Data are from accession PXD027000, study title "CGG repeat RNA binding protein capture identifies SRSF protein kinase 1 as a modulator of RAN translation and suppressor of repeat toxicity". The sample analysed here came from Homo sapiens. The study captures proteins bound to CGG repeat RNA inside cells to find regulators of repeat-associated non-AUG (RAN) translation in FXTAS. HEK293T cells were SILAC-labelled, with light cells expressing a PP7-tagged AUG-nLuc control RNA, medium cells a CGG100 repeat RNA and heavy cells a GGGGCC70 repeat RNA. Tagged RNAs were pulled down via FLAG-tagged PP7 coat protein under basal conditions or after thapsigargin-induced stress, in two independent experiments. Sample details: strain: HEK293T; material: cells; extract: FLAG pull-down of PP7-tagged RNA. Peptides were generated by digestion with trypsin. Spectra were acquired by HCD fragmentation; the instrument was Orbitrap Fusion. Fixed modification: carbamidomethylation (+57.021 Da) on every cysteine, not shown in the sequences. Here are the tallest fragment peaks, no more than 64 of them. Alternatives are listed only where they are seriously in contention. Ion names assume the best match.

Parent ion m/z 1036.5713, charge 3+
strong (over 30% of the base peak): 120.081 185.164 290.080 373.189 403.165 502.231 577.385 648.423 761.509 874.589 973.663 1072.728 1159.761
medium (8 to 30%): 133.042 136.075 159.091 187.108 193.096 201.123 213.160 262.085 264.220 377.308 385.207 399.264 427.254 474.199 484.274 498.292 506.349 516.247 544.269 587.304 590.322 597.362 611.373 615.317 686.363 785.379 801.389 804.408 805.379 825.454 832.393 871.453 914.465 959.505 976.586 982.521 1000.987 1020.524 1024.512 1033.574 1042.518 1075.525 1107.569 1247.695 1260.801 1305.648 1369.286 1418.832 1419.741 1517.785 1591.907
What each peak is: [(264.220, "y2 +LK(+4.03)"), (377.308, "y3 +L"), (506.349, "y4 +E"), (577.385, "y5 +A"), (648.423, "y6 +A"), (761.509, "y7 +I"), (874.589, "y8 +I"), (973.663, "y9 +V"), (1072.728, "y10 +V"), (1159.761, "y11 +S"), (1260.801, "y12 +T"), (213.160, "b2 +VL"), (373.189, "b3 +C"), (502.231, "b4 +E"), (615.317, "b5 +L"), (686.363, "b6 +A"), (801.389, "b7 +D"), (914.465, "b8 +L"), (1042.518, "b9 +Q"), (1517.785, "b13"), (1024.512, "b9-H2O"), (185.164, "a2"), (187.108, "internal-SV"), (262.085, "internal-CE-CO"), (290.080, "internal-CE"), (385.207, "internal-IAAE"), (403.165, "internal-LCE"), (427.254, "internal-AELL"), (474.199, "internal-CELA"), (516.247, "internal-LCEL"), (133.042, "immonium C(cam)")]
Sequences that fit:
1) VLCELADLQDK(+4.03)EVGDGTTSVVIIAAELLK(+4.03) [99%]
Theoretical neutral mass: 3106.6923 Da; Explained intensity: 65%; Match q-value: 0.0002; From protein: T-complex protein 1 subunit alpha (TCP1, P17987); Residues the ladder does not order: V1-L2, D10-V13, G14-T17, L28-K29